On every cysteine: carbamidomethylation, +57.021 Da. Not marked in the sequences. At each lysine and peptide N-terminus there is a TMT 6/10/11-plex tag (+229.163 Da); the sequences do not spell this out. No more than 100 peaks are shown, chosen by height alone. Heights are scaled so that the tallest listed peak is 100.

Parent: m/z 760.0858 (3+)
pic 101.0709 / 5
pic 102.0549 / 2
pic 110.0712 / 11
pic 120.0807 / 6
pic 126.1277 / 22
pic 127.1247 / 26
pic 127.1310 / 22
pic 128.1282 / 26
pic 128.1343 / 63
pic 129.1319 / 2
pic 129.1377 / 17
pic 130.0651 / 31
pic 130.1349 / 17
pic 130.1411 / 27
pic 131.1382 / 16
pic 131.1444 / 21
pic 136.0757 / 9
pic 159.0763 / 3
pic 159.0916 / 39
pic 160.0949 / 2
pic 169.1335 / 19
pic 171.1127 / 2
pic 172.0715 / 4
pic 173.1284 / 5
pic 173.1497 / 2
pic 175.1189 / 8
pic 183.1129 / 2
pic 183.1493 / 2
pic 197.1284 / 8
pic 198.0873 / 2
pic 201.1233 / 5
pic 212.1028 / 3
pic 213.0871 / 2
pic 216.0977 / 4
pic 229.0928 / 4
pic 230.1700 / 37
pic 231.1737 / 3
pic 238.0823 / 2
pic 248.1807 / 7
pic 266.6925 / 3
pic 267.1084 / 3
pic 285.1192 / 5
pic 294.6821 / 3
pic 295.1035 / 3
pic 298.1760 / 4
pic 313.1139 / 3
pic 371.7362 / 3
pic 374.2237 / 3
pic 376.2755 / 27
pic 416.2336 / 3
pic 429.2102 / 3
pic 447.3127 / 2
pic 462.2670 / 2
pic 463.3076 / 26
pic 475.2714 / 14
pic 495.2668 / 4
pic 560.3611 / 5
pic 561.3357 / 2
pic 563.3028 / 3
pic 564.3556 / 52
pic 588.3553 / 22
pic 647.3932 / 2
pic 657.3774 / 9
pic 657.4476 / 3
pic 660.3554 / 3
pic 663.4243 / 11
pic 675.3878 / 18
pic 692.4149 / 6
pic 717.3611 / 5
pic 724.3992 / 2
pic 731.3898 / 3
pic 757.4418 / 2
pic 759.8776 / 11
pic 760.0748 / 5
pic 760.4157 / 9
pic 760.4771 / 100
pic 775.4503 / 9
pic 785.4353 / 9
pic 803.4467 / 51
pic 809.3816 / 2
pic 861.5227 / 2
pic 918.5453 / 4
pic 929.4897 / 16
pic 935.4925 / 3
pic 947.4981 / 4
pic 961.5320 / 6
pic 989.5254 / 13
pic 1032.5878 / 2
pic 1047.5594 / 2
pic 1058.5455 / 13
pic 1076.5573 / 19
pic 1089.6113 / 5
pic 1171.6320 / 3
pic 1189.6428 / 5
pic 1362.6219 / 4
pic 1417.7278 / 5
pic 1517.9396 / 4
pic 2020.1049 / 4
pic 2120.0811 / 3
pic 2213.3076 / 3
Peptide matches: {"GSTLSQWSLGNGTPVTSK": "99%"}
Intensity explained: 70%
Organism: Homo sapiens
Precursor neutral mass: 2277.236 Da
Marked peaks:
- reporter, 128.1343
- y3, 564.3556
- b6, 803.4467
- W immonium, 159.0916
- whole tag, 230.1700
- y1, 376.2755
- reporter, 130.1411
- reporter, 127.1247
- y2, 463.3076
- reporter, 128.1282
- b4, 588.3553
- reporter, 126.1277
- reporter, 127.1310
- reporter, 131.1444
- PV-CO internal, 169.1335
- b8, 1076.5573
- b5, 675.3878
- reporter, 130.1349
- reporter, 129.1377
- reporter, 131.1382
- b3, 475.2714
- b8-H2O, 1058.5455
- b7, 989.5254
- y4, 663.4243
- b6-H2O, 785.4353
- b5-H2O, 657.3774
- a6, 775.4503
- PV internal, 197.1284
- a7, 961.5320
- b12, 1417.7278
- LS internal, 201.1233
- a4, 560.3611
- LS-CO internal, 173.1284
- b9, 1189.6428
- y9, 1089.6113
- Q immonium, 101.0709
- SQ internal, 216.0977
- y7, 918.5453
- GNG internal, 229.0928
- GN internal, 172.0715
- TPV internal, 298.1760
- b9-H2O, 1171.6320
- whole tag 13C, 231.1737
- GT internal, 159.0763
- y5-H2O^2+, 371.7362
- b2, 374.2237
- y6, 861.5227
- reporter, 129.1319
- y8, 1032.5878
- W immonium 13C, 160.0949
- a5, 647.3932
- SQ-H2O internal, 198.0873
- LS-H2O internal, 183.1129
- LG internal, 171.1127

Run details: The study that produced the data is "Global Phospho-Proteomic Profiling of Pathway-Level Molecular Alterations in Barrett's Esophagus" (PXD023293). The sample was taken from Homo sapiens. Proteolytic enzyme: trypsin. MS used: Q Exactive HF-X. Charge deconvolution was applied to those fragments whose charge was readable.